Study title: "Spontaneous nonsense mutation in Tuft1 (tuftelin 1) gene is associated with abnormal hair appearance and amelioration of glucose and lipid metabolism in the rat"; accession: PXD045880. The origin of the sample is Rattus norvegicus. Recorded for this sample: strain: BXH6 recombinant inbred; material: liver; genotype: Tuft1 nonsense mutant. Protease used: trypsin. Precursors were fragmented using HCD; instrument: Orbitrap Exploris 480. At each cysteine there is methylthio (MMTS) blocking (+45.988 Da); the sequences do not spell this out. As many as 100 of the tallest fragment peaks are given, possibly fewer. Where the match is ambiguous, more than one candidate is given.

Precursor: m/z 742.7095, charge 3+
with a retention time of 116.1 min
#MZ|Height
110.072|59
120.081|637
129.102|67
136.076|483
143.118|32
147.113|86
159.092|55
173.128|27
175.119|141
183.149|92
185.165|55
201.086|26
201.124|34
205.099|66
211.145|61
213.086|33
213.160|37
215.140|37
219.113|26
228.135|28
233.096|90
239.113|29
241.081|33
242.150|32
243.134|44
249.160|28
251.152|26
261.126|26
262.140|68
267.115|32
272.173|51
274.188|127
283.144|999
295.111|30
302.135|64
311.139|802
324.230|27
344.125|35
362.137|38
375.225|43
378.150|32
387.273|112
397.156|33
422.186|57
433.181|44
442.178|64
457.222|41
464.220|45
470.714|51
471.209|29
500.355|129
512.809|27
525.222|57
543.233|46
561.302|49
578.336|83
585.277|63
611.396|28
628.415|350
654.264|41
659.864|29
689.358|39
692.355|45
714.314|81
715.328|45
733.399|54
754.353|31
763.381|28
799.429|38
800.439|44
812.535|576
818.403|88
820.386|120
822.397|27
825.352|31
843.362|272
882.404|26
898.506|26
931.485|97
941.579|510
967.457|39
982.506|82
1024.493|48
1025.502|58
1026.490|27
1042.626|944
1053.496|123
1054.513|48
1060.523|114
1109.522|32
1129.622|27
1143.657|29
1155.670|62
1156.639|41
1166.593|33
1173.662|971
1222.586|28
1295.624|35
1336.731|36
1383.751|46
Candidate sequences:
#1 HTAFQEEPILELEQWIDK (99%)
Mods: none
Elemental formula: C102H152N24O32
Theoretical neutral mass: 2225.1004 Da
Precursor mass error: +2.8 ppm
Matched intensity: 21%
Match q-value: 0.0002
Source protein: Metabolism of cobalamin associated B (Mmab, A0ABK0L5G5)
Observed mass: 2225.107 Da
Identified fragments: 147.11 (y1); 262.14 (y2); 375.23 (y3); 561.30 (y4); 689.36 (y5); 818.40 (y6); 931.49 (y7); 1060.52 (y8); 1383.75 (y11); 239.11 (b2); 457.22 (b4); 585.28 (b5); 714.31 (b6); 843.36 (b7); 422.19 (b7(2+)); 470.71 (b8(2+)); 1053.50 (b9); 1166.59 (b10); 1295.62 (b11); 129.10 (y1-H2O); 825.35 (b7-H2O); 1025.50 (a9); 110.07 (imm H); 120.08 (imm F); 159.09 (imm W)
Likely co-fragmented peptide: FYMTEAIQLIVR, charge 2, m/z 742.40; its peaks: 175.12 (y1); 274.19 (y2); 311.14 (b2); 387.27 (y3); 442.18 (b3); 500.36 (y4); 628.42 (y5); 812.54 (y7); 941.58 (y8); 1042.63 (y9); 1173.66 (y10); 1336.73 (y11)